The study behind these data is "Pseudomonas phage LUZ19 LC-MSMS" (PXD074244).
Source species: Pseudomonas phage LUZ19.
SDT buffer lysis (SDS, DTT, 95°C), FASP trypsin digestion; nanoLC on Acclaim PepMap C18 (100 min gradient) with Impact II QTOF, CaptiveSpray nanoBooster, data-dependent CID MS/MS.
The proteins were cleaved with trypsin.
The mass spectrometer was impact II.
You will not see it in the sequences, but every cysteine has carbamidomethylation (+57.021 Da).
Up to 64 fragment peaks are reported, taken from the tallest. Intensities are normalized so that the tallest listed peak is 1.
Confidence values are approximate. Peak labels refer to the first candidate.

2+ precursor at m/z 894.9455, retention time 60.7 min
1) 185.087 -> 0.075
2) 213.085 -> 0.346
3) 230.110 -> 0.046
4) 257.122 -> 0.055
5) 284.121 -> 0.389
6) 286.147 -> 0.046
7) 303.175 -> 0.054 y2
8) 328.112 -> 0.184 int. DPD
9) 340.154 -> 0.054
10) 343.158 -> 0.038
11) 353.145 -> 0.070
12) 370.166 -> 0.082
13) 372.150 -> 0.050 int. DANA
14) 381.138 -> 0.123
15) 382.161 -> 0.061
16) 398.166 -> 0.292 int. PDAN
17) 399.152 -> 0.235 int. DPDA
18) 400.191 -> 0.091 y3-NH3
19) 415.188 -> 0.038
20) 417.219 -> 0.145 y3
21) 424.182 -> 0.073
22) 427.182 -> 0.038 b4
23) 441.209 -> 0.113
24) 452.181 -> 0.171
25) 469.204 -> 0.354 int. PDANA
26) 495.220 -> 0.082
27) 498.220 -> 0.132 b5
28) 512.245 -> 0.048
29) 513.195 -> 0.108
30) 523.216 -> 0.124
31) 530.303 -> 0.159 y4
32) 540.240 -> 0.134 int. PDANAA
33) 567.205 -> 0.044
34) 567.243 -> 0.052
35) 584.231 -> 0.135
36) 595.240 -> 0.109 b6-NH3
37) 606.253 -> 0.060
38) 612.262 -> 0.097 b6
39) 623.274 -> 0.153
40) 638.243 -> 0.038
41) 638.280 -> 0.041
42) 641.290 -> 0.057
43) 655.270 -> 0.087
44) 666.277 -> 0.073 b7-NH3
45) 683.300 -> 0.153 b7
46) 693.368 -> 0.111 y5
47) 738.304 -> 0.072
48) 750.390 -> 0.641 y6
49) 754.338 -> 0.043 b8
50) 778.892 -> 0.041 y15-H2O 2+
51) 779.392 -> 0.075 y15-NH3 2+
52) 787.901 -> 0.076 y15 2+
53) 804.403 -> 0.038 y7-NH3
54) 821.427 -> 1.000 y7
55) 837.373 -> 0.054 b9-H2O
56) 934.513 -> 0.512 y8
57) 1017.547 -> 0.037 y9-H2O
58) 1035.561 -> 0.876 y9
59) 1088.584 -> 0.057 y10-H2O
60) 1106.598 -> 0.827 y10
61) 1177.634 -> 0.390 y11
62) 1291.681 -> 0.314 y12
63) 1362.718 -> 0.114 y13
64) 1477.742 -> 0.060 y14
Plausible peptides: {"VDPDANAATIAGYLNQR": "99%"}
Formula: C76H121N23O27
Precursor mass error: -2.1 ppm
Matched intensity: 72%
Backbone bonds with an ion: 14 of 16
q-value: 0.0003
Species: Pseudomonas phage
Order taken from the database: V1-D2, Q16-R17